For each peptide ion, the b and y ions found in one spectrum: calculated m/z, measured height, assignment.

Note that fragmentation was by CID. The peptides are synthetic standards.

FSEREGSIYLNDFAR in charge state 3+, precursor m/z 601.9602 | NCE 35
(175.1190; 20) [y1]
(235.1077; 20) [b2]
(246.1561; 40) [y2]
(260.6294; 20) [b4^2]
(311.6508; 20) [y5^2]
(368.1928; 130) [y6^2]
(393.2245; 160) [y3]
(397.1774; 20) [b7^2]
(449.7245; 390) [y7^2]
(453.7194; 190) [b8^2]
(506.2665; 90) [y8^2]
(508.2514; 220) [y4]
(520.2514; 70) [b4]
(535.2511; 539) [b9^2]
(549.7825; 30) [y9^2]
(578.2933; 310) [y10^2]
(591.7931; 539) [b10^2]
(622.2944; 999) [y5]
(642.8146; 20) [y11^2]
(649.2940; 190) [b5]
(706.3155; 190) [b6]
(720.8651; 40) [y12^2]
(735.3784; 500) [y6]
(779.8622; 60) [b13^2]
(785.3864; 110) [y13^2]
(793.3475; 120) [b7]
(815.3808; 50) [b14^2]
(828.9025; 80) [y14^2]
(898.4418; 340) [y7]
(906.4316; 410) [b8]
(1069.4949; 190) [b9]
(1182.5790; 20) [b10]

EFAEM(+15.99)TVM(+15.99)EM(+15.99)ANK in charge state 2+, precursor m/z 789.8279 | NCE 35
(261.1557; 46) [y2]
(277.1183; 70) [b2]
(332.1928; 139) [y3]
(348.1554; 139) [b3]
(477.1980; 93) [b4]
(478.2148; 46) [y8^2]
(479.2282; 186) [y4]
(551.7325; 93) [y9^2]
(608.2708; 349) [y5]
(616.2538; 302) [y10^2]
(624.2334; 139) [b5]
(651.7723; 395) [y11^2]
(725.2811; 813) [b6]
(755.3062; 999) [y6]
(824.3495; 116) [b7]
(854.3746; 325) [y7]
(955.4223; 627) [y8]
(971.3849; 70) [b8]
(1100.4275; 70) [b9]
(1102.4578; 325) [y9]
(1231.5004; 139) [y10]
(1247.4629; 139) [b10]
(1302.5375; 93) [y11]
(1318.5000; 93) [b11]
(1432.5430; 139) [b12]

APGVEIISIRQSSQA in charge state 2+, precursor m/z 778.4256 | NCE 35
(226.1186; 20) [b3]
(305.1456; 40) [y3]
(325.1870; 90) [b4]
(392.1776; 20) [y4]
(395.2143; 20) [y7^2]
(454.2296; 130) [b5]
(518.8111; 20) [b10^2]
(520.2361; 70) [y5]
(567.3137; 240) [b6]
(582.8404; 30) [b11^2]
(616.3357; 20) [y11^2]
(626.3564; 80) [b12^2]
(665.8699; 50) [y12^2]
(669.8724; 100) [b13^2]
(676.3373; 709) [y6]
(680.3978; 380) [b7]
(694.3806; 30) [y13^2]
(733.9017; 659) [b14^2]
(742.9070; 370) [y14^2]
(767.4298; 90) [b8]
(789.4213; 260) [y7]
(876.4534; 999) [y8]
(880.5139; 110) [b9]
(989.5374; 719) [y9]
(1036.6150; 210) [b10]
(1102.6215; 320) [y10]
(1164.6736; 110) [b11]
(1231.6641; 410) [y11]
(1251.7056; 160) [b12]
(1330.7325; 20) [y12]
(1338.7375; 150) [b13]
(1387.7540; 60) [y13]

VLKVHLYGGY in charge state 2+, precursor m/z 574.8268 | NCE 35
(182.0812; 130) [y1]
(213.1598; 120) [b2]
(239.1026; 110) [y2]
(296.1241; 160) [y3]
(341.2547; 80) [b3]
(345.7367; 10) [b6^2]
(404.7030; 20) [y7^2]
(427.2683; 50) [b7^2]
(440.3231; 250) [b4]
(455.7791; 130) [b8^2]
(459.1874; 440) [y4]
(468.7505; 689) [y8^2]
(484.2898; 180) [b9^2]
(525.2925; 430) [y9^2]
(577.3820; 10) [b5]
(690.4661; 579) [b6]
(709.3304; 440) [y6]
(808.3988; 589) [y7]
(853.5294; 430) [b7]
(910.5509; 90) [b8]
(936.4938; 999) [y8]
(967.5724; 90) [b9]
(1049.5779; 90) [y9]

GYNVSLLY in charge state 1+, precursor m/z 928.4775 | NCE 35
(434.2034; 20) [b4]
(521.2354; 70) [b5]
(634.3195; 300) [b6]
(708.3926; 10) [y6]
(747.4036; 999) [b7]

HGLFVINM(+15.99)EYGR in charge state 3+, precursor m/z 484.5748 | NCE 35
(175.1190; 10) [y1]
(228.1237; 50) [b4^2]
(232.1404; 130) [y2]
(262.6268; 30) [y4^2]
(277.6579; 50) [b5^2]
(334.2000; 230) [b6^2]
(336.1445; 120) [y5^2]
(391.2214; 90) [b7^2]
(393.1660; 589) [y6^2]
(395.2037; 340) [y3]
(449.7080; 340) [y7^2]
(455.2401; 140) [b4]
(464.7391; 440) [b8^2]
(499.2422; 20) [y8^2]
(524.2463; 320) [y4]
(529.2604; 160) [b9^2]
(554.3085; 999) [b5]
(610.7921; 70) [b10^2]
(639.3028; 30) [b11^2]
(667.3926; 519) [b6]
(671.2817; 190) [y5]
(781.4355; 100) [b7]
(785.3246; 350) [y6]
(898.4088; 30) [y7]
(928.4709; 10) [b8]
(1057.5135; 10) [b9]

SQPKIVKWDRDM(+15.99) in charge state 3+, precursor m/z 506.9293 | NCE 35
(216.0979; 80) [b2]
(369.6474; 20) [y5^2]
(433.6949; 20) [y6^2]
(437.1813; 10) [y3]
(483.2291; 10) [y7^2]
(484.2898; 20) [b8^2]
(539.7711; 10) [y8^2]
(552.2083; 30) [y4]
(652.3450; 999) [y10^2]
(677.3673; 20) [b11^2]
(738.2875; 60) [y5]

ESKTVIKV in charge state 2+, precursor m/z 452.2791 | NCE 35
(246.1812; 500) [y2]
(359.2653; 166) [y3]
(387.7578; 833) [y7^2]
(393.7396; 999) [b7^2]
(559.3813; 333) [y5]
(658.3770; 333) [b6]
(786.4720; 166) [b7]

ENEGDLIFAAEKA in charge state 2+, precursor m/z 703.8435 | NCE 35
(218.1499; 40) [y2]
(244.0928; 20) [b2]
(318.6712; 20) [y6^2]
(347.1925; 81) [y3]
(373.1354; 40) [b3]
(375.2133; 20) [y7^2]
(418.2296; 293) [y4]
(430.1569; 121) [b4]
(431.7553; 40) [y8^2]
(489.2667; 252) [y5]
(517.7795; 40) [y10^2]
(545.1838; 71) [b5]
(582.3008; 50) [y11^2]
(636.3351; 787) [y6]
(639.3223; 131) [y12^2]
(658.2679; 636) [b6]
(659.3197; 999) [b12^2]
(749.4192; 303) [y7]
(771.3519; 141) [b7]
(862.5033; 262) [y8]
(918.4203; 71) [b8]
(977.5302; 91) [y9]
(989.4575; 282) [b9]
(1034.5516; 141) [y10]
(1060.4945; 91) [b10]
(1163.5942; 91) [y11]
(1189.5371; 121) [b11]

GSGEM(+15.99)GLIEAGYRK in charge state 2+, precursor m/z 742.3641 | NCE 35
(303.2139; 70) [y2]
(331.1248; 30) [b4]
(466.2773; 170) [y3]
(478.1602; 30) [b5]
(503.7876; 50) [y9^2]
(523.2987; 400) [y4]
(535.1817; 40) [b6]
(577.3054; 280) [y10^2]
(594.3358; 779) [y5]
(641.8267; 60) [y11^2]
(648.2657; 80) [b7]
(669.3113; 100) [b13^2]
(670.3373; 260) [y12^2]
(713.8534; 80) [y13^2]
(723.3784; 999) [y6]
(761.3498; 50) [b8]
(836.4625; 869) [y7]
(890.3924; 100) [b9]
(949.5466; 140) [y8]
(961.4295; 70) [b10]
(1006.5680; 519) [y9]
(1018.4510; 20) [b11]
(1153.6034; 120) [y10]
(1181.5143; 20) [b12]
(1337.6155; 60) [b13]

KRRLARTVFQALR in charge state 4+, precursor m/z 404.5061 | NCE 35
(143.1053; 33) [b2^2]
(175.1190; 400) [y1]
(185.4677; 67) [b4^3]
(221.1559; 100) [b3^2]
(244.1530; 67) [y4^2]
(261.1804; 100) [b6^3]
(277.6979; 67) [b4^2]
(285.2033; 166) [b2]
(288.2030; 233) [y2]
(294.8630; 300) [b7^3]
(313.2165; 266) [b5^2]
(317.6872; 67) [y5^2]
(327.8858; 100) [b8^3]
(330.8663; 67) [y8^3]
(354.5453; 100) [y9^3]
(359.2401; 766) [y3]
(367.2214; 433) [y6^2]
(376.9086; 300) [b9^3]
(391.2670; 999) [b6^2]
(392.2400; 566) [y10^3]
(417.7452; 33) [y7^2]
(419.5948; 400) [b10^3]
(441.3045; 200) [b3]
(441.7909; 166) [b7^2]
(443.2738; 633) [b11^3]
(444.2737; 266) [y11^3]
(480.9685; 400) [b12^3]
(487.2987; 633) [y4]
(491.3251; 100) [b8^2]
(495.7958; 333) [y8^2]
(531.3143; 266) [y9^2]
(554.3885; 67) [b4]
(564.8593; 233) [b9^2]
(587.8564; 366) [y10^2]
(628.8885; 100) [b10^2]
(634.3671; 133) [y5]
(664.4071; 266) [b11^2]
(665.9069; 166) [y11^2]
(733.4355; 33) [y6]

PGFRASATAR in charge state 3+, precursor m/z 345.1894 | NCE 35
(155.0815; 20) [b2]
(175.1190; 30) [y1]
(229.6292; 10) [b4^2]
(246.1561; 10) [y2]
(308.6637; 20) [b6^2]
(418.2408; 20) [y4]
(440.2434; 210) [y8^2]
(468.7541; 999) [y9^2]

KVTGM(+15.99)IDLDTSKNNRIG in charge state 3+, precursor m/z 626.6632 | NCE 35
(228.1707; 30) [b2]
(329.2183; 20) [b3]
(345.2245; 10) [y3]
(351.2063; 60) [y6^2]
(381.1967; 10) [b7^2]
(386.2398; 10) [b4]
(394.7223; 40) [y7^2]
(437.7388; 10) [b8^2]
(445.2462; 270) [y8^2]
(459.2674; 50) [y4]
(495.2522; 20) [b9^2]
(502.7596; 30) [y9^2]
(533.2752; 40) [b5]
(545.7761; 30) [b10^2]
(559.3016; 460) [y10^2]
(573.3104; 280) [y5]
(589.2921; 110) [b11^2]
(616.8151; 50) [y11^2]
(646.3593; 20) [b6]
(653.3396; 10) [b12^2]
(673.3572; 30) [y12^2]
(701.4053; 90) [y6]
(710.3610; 20) [b13^2]
(746.8749; 60) [y13^2]
(761.3862; 180) [b7]
(767.3825; 30) [b14^2]
(775.3856; 170) [y14^2]
(788.4373; 110) [y7]
(825.9094; 999) [y15^2]
(845.4330; 50) [b15^2]
(874.4703; 70) [b8]
(875.4436; 669) [y16^2]
(889.4850; 90) [y8]
(989.4972; 130) [b9]
(1004.5120; 40) [y9]
(1090.5449; 20) [b10]
(1117.5961; 40) [y10]
(1177.5769; 30) [b11]
(1232.6229; 20) [y11]

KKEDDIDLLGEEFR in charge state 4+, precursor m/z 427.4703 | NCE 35
(175.1190; 50) [y1]
(226.1186; 20) [y3^2]
(282.1397; 30) [b7^3]
(290.6399; 50) [y4^2]
(319.1506; 430) [y5^2]
(322.1874; 130) [y2]
(357.5291; 190) [b9^3]
(375.6927; 30) [y6^2]
(376.5363; 190) [b10^3]
(419.5505; 70) [b11^3]
(451.2299; 360) [y3]
(462.5647; 90) [b12^3]
(479.2480; 999) [b8^2]
(511.5875; 20) [b13^3]
(526.9264; 60) [y13^3]
(535.7900; 509) [b9^2]
(564.3008; 320) [b10^2]
(580.2725; 100) [y4]
(628.8221; 200) [b11^2]
(637.2940; 509) [y5]
(693.3434; 20) [b12^2]
(729.3777; 20) [b6]
(844.4047; 20) [b7]
(957.4888; 20) [b8]